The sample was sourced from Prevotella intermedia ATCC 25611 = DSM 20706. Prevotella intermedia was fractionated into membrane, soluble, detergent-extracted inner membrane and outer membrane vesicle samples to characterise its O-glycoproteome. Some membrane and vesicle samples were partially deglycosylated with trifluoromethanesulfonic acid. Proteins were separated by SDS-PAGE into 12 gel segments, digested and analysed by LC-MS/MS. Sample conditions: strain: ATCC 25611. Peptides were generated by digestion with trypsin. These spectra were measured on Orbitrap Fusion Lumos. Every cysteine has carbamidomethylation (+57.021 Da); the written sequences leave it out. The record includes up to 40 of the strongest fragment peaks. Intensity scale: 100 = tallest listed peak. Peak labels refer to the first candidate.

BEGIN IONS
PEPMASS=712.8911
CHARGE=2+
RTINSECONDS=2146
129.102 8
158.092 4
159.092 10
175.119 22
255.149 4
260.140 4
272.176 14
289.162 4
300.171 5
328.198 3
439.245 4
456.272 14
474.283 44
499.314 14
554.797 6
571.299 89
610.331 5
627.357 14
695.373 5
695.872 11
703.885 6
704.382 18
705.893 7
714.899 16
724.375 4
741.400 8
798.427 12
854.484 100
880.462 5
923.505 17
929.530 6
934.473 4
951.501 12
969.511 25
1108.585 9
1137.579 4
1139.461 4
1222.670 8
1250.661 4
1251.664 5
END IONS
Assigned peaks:
y(8): 854.484
b(4): 571.299
y(9): 969.511
y(1): 175.119
parent-NH3²⁺: 704.382
b(3): 456.272
y(6): 627.357
a(2): 272.176
b(6): 798.427
y(9)-H2O: 951.501
W immonium: 159.092
y(10)-NH3: 1108.585
y(7): 741.400
a(11): 1222.670
y(10)-NH3²⁺: 554.797
parent-H2O²⁺: 703.885
b(11) isotope: 1251.664
b(2): 300.171
y(6)-NH3: 610.331
b(11): 1250.661
b(10): 1137.579
y(1)-NH3: 158.092
y(7)-NH3: 724.375
b(3)-NH3: 439.245
y(3)-NH3: 328.198
Putative IDs:
* WLRDLNPNAGLR, near certain
Theoretical neutral mass: 1423.7684 Da
Bonds covered: 7 of 11
Measured neutral mass: 1423.768 Da
Residues the ladder does not order: W1-L2, P7-G10